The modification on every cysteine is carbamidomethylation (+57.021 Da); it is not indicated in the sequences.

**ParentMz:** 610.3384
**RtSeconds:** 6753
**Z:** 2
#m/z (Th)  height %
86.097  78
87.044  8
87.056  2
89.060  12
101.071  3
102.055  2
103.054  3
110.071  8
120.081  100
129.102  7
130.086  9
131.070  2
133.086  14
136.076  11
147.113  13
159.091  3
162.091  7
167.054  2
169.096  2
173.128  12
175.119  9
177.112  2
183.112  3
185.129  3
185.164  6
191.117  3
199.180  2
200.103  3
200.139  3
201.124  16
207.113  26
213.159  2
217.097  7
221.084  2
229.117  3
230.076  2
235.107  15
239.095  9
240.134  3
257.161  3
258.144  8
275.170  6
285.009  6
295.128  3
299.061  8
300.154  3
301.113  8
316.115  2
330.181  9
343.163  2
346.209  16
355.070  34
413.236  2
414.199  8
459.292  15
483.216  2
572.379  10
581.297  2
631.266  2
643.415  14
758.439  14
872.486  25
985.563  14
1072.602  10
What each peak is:
imm(F): 120.081
imm(L/I): 86.097
a2: 207.113
y8: 872.486
internal-SL: 201.124
y3: 346.209
b2: 235.107
y4: 459.292
y9: 985.563
y7: 758.439
y6: 643.415
y1: 147.113
internal-SL-CO: 173.128
y5: 572.379
y10: 1072.602
y1-NH3: 130.086
b3-H2O: 330.181
y2-NH3: 258.144
internal-NDA: 301.113
internal-LNDA: 414.199
b2-H2O: 217.097
y1-H2O: 129.102
y2: 275.170
imm(Q): 101.071
internal-AL: 185.129
y2-H2O: 257.161
internal-DAL: 300.154
internal-AQ: 200.103
internal-SL-H2O: 183.112
imm(N): 87.056
internal-LND: 343.163
b6-NH3: 631.266
internal-ND: 230.076
Possible identities:
* FSLNDALLAQK: almost certain
Modified residues: none; Calculated mass: 1218.6608 Da; Precursor error: +1.2 ppm; Explained intensity: 73%; Bonds covered: 10 of 10; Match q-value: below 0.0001; Protein match: Interferon gamma inducible protein 47 (Ifi47, Q99M59); Precursor neutral mass: 1218.662 Da

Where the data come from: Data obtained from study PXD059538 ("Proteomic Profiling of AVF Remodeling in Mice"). The origin of the sample is Mus musculus. Conditions of this sample: material: inferior vena cava tissue; time: postoperative day 7. The sample was digested using trypsin. The experiment used Q Exactive HF as its mass spectrometer.